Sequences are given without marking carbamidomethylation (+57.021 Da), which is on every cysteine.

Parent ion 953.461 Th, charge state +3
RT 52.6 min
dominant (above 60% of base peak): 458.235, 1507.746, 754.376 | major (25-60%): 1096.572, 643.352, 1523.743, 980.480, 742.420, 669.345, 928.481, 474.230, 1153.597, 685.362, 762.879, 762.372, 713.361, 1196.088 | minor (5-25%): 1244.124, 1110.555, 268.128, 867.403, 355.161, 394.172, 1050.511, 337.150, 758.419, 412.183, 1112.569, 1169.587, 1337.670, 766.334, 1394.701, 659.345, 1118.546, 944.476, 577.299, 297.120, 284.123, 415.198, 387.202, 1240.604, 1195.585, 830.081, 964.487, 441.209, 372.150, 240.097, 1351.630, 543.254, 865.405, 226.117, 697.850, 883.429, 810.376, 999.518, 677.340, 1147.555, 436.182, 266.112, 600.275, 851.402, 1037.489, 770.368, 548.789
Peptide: GEQGPP[Oxidation]GPP[Oxidation]GFQGLP[Oxidation]GPSGPAGEVGKPGER, unlikely, 35%
Measured neutral mass: 2857.361 Da
Fragment matches:
- 458.24: y4
- 643.35: y6
- 742.42: y7
- 928.48: y9
- 999.52: y10
- 1096.57: y11
- 548.79: y11++
- 1153.60: y12
- 577.30: y12++
- 1337.67: y14
- 669.35: y14++
- 1394.70: y15
- 697.85: y15++
- 1507.75: y16
- 754.38: y16++
- 1110.56: y23++
- 1195.59: y25++
- 1244.12: y26++
- 372.15: b4
- 1351.63: b14
- 441.21: y4-NH3
- 297.12: b3-H2O
- 226.12: internal GPA
- 266.11: internal PGE-H2O
- 268.13: internal GPP[Oxidation]
- 284.12: internal PGE
- 355.16: internal P[Oxidation]GPS
- 412.18: internal EQGP
- 415.20: internal PP[Oxidation]GF
- 543.25: internal PP[Oxidation]GFQ
- 600.28: internal PP[Oxidation]GFQG
- 1196.09: y25++ M+1

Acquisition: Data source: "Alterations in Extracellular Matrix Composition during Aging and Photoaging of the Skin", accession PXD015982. The sample was sourced from Homo sapiens. Recorded for this sample: material: skin, forearm (sun-exposed); extract: insoluble ECM fraction (CNBr digest). The protease here was trypsin. Instrument: LTQ Orbitrap Velos (fragmentation by HCD).